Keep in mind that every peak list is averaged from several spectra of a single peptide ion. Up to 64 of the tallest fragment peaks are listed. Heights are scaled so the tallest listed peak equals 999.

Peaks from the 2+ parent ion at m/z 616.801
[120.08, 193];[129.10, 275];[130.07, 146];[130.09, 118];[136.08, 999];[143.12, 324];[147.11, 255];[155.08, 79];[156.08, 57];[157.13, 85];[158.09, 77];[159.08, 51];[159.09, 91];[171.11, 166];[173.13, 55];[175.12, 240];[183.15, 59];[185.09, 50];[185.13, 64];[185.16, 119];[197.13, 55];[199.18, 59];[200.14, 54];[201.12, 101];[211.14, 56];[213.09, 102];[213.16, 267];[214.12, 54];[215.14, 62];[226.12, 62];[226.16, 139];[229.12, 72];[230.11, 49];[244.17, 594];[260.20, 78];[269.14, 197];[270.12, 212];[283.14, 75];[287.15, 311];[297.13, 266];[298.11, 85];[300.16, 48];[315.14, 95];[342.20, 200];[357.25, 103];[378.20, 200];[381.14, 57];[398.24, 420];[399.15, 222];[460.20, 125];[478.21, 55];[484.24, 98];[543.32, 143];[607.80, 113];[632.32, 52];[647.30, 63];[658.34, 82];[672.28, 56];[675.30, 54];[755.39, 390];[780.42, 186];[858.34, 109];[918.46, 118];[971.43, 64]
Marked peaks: y1 +K = 147.11; y2 +P = 244.17; y3 +L = 357.25; y5 +GE = 543.32; y6 +D = 658.34; y7 +P = 755.39; y7++ = 378.20; y8 +Y = 918.46; b2 +QW = 315.14; b3 +Y = 478.21; y1-H2O = 129.10; y1-NH3 = 130.09; y2-H2O = 226.16; b2-H2O = 297.13; b3-H2O = 460.20; b5-H2O = 672.28; b7-H2O = 858.34; b8-H2O = 971.43; a2 = 287.15; precursor-H2O++ = 607.80; LP-CO internal = 183.15; PD-CO internal = 185.09; LP internal = 211.14; PD internal = 213.09; GEL internal = 300.16; PDGE internal = 399.15; Imm-Y = 136.08; Imm-W = 159.09
Likeliest peptide: QWYPDGELPK
Confidence: 0.99
Mods: none | Intensity explained: 55% | Bonds covered: 7 of 9

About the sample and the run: The sample was obtained from Escherichia coli. Fragmented using HCD.